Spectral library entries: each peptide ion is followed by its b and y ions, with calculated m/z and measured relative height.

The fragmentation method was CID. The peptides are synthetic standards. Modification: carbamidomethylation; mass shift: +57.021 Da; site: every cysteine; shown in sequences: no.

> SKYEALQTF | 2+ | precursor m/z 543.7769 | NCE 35
166.086 15 y1
216.134 13 b2
267.134 41 y2
290.142 1 b5++
346.684 1 b6++
379.198 7 b3
395.193 59 y3
410.714 2 b7++
461.237 18 b8++
500.261 1 y8++
508.240 56 b4
508.277 56 y4
579.277 51 b5
579.314 51 y5
692.361 100 b6
708.356 3 y6
820.420 56 b7
871.420 22 y7
921.468 29 b8

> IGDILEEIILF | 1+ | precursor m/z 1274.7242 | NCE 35
392.254 1 y3
399.224 1 b4
505.338 1 y4
512.308 2 b5
634.381 1 y5
641.350 5 b6
763.424 1 y6
770.393 15 b7
876.508 1 y7
883.477 54 b8
989.592 1 y8
996.561 99 b9
1104.619 1 y9
1109.645 100 b10
1161.640 5 y10

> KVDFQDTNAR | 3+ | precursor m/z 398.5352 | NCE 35
172.102 1 b3++
175.119 3 y1
180.603 1 y3++
228.171 6 b2
231.127 12 y4++
246.156 8 y2
288.640 12 y5++
309.666 100 b5++
343.198 12 b3
352.670 4 y6++
360.199 30 y3
367.179 30 b6++
417.703 47 b7++
426.204 8 y7++
461.247 24 y4
474.725 18 b8++
483.717 6 y8++
490.266 15 b4
533.252 2 y9++
576.274 59 y5
618.325 10 b5
733.352 5 b6
834.399 1 b7
948.442 1 b8
966.428 1 y8

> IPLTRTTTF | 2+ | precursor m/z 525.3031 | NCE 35
166.086 1 y1
211.144 3 b2
267.134 2 y2
291.192 1 b5++
313.169 1 y5++
324.228 1 b3
341.716 1 b6++
368.182 1 y3
392.240 1 b7++
420.235 3 y7++
425.276 1 b4
442.764 3 b8++
468.761 100 y8++
469.229 100 y4
581.377 1 b5
625.330 2 y5
682.425 1 b6
726.378 8 y6
783.472 3 b7
839.462 12 y7
884.520 2 b8
936.515 8 y8

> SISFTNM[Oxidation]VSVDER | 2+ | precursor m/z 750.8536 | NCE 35
288.155 3 b3
304.162 19 y2
419.188 28 y3
426.200 1 y7++
435.224 1 b4
483.221 3 y8++
518.257 18 y4
533.745 7 y9++
536.271 4 b5
605.289 63 y5
607.280 31 y10++
650.796 100 y11++
704.357 23 y6
707.338 6 y12++
797.350 6 b7
851.393 13 y7
896.418 17 b8
965.436 31 y8
983.450 4 b9
1066.483 29 y9
1082.519 9 b10
1197.546 8 b11
1213.552 8 y10
1300.584 10 y11
1326.588 4 b12

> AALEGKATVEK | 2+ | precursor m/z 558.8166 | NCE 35
256.166 10 b3
274.158 1 y5++
276.155 5 y2
338.205 1 y6++
366.716 5 y7++
375.224 5 y3
385.208 7 b4
431.237 6 y8++
442.230 2 b5
476.271 9 y4
487.779 100 y9++
523.298 29 y10++
547.309 25 y5
570.325 3 b6
641.362 5 b7
675.404 10 y6
732.425 65 y7
742.409 4 b8
841.478 7 b9
861.468 31 y8
970.520 12 b10
974.552 10 y9
1045.589 1 y10